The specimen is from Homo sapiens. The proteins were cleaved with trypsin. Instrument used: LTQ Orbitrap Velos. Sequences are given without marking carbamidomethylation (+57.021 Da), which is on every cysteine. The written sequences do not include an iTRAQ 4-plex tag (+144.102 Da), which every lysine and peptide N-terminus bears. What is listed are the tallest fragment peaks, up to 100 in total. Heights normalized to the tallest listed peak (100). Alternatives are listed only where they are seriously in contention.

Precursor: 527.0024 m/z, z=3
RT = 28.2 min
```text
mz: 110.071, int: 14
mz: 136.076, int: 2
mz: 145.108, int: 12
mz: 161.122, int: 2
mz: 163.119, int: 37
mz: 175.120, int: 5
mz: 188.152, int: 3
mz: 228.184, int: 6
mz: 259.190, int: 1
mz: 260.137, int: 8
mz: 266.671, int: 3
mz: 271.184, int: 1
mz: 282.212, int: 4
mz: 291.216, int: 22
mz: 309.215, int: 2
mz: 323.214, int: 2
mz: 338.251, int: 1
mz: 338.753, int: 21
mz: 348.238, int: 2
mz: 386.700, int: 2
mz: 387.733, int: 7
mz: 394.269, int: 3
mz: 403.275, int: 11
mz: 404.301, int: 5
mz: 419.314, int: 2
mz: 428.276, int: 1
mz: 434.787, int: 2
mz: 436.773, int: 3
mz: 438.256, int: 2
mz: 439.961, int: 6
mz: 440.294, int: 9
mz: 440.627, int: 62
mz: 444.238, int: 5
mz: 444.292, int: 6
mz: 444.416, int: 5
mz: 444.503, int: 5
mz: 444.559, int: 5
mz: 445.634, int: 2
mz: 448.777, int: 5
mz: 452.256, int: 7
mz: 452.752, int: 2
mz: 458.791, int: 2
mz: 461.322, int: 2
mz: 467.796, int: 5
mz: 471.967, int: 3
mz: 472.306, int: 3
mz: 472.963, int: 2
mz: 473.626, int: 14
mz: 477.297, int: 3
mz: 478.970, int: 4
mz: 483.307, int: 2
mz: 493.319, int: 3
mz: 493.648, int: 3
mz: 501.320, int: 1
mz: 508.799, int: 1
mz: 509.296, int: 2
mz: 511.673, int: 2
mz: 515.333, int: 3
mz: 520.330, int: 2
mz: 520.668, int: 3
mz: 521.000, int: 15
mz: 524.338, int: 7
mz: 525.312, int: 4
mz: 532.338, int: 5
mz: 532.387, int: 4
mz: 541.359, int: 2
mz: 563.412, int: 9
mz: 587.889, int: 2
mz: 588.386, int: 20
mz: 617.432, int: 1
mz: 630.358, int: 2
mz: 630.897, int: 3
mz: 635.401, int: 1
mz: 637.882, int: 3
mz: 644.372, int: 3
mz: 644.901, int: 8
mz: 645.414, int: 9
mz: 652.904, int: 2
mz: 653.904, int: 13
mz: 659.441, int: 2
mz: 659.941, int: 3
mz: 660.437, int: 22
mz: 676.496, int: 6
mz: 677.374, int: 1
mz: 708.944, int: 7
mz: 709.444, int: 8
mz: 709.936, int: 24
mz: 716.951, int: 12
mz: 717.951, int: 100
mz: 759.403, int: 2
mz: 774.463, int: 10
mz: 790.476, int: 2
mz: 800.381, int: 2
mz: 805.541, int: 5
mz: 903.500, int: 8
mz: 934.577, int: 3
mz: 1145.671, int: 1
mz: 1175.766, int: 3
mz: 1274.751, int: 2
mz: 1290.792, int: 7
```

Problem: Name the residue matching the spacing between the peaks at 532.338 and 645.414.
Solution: Measured gap 113.076 versus residue mass 113.084: a match to leucine or isoleucine (L/I).

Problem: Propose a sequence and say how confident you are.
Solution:
- DKIEELKK, 0.99

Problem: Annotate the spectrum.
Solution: 291.216 [y1] | 563.412 [y2] | 282.212 [y2++] | 676.496 [y3] | 338.753 [y3++] | 805.541 [y4] | 403.275 [y4++] | 934.577 [y5] | 467.796 [y5++] | 524.338 [y6++] | 660.437 [y7++] | 440.627 [y7+++] | 260.137 [b1] | 532.338 [b2] | 266.671 [b2++] | 645.414 [b3] | 323.214 [b3++] | 774.463 [b4] | 387.733 [b4++] | 903.500 [b5] | 452.256 [b5++] | 508.799 [b6++] | 644.901 [b7++] | 394.269 [y4-H2O++] | 458.791 [y5-H2O++] | 515.333 [y6-H2O++] | 521.000 [precursor-H2O+++] | 644.372 [internal KIEE] | 145.108 [cleaved tag] | 452.752 [b5++ isotope] | 509.296 [b6++ isotope]